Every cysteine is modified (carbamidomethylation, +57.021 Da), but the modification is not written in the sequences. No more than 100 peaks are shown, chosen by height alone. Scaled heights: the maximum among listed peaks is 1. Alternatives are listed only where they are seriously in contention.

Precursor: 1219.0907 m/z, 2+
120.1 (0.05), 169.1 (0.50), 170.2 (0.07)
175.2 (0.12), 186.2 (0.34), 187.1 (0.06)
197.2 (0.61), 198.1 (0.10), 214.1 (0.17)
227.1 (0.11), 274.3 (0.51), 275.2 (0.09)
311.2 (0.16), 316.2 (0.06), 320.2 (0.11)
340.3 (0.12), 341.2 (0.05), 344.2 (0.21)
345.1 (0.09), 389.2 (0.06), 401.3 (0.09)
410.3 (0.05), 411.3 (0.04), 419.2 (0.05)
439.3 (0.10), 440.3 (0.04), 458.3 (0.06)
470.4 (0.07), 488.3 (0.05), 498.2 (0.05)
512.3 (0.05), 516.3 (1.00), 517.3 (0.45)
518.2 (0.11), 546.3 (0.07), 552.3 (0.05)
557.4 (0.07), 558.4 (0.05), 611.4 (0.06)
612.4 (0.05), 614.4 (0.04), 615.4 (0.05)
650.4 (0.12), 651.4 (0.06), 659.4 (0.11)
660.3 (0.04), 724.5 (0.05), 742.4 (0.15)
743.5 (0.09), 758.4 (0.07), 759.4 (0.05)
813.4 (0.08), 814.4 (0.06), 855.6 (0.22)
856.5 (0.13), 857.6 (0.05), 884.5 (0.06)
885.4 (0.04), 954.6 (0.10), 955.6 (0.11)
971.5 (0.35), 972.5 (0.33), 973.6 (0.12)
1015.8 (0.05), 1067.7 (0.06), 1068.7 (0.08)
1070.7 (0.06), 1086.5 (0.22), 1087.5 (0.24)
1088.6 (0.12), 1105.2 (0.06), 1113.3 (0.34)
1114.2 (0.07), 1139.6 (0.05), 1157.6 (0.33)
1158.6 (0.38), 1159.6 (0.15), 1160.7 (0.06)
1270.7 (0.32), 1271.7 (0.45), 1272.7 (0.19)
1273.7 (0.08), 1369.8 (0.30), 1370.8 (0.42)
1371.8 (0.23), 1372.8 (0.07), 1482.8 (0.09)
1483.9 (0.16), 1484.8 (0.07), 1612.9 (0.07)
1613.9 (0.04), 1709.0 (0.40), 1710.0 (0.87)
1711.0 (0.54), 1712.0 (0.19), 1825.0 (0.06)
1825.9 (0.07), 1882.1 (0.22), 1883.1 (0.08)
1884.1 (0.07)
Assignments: 175.2 y1 +R, 274.3 y2 +V, 389.2 y3 +D, 650.4 y5 +TC, 813.4 y6 +Y, 884.5 y7 +A, 971.5 y8 +S, 1086.5 y9 +D, 1157.6 y10 +A, 1270.7 y11 +L, 1369.8 y12 +V, 1482.8 y13 +I, 742.4 y13^2, 1709.0 y15 +PE, 214.1 b2 +NV, 311.2 b3 +P, 410.3 b4 +V, 557.4 b5 +F, 614.4 b6 +G, 955.6 b9 +DPE, 1068.7 b10 +I, 954.6 y8-NH3, 197.2 b2-NH3, 186.2 a2, 120.1 imm. F, 651.4 y5 M+1
Candidate: NVPVFGDPEIVLADSAYTCDVR (confident)
Mods: only the fixed ones
Matched intensity: 31%
Precursor neutral mass: 2436.167 Da
Order taken from the database: N1-V2, P8-E9, T18-C19

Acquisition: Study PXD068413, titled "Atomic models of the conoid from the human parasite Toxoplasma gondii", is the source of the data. The sample was obtained from Toxoplasma gondii. The proteins underwent trypsin digestion. Tandem mass spectra were obtained on Orbitrap Eclipse. Fragment tolerance: 0.5 m/z.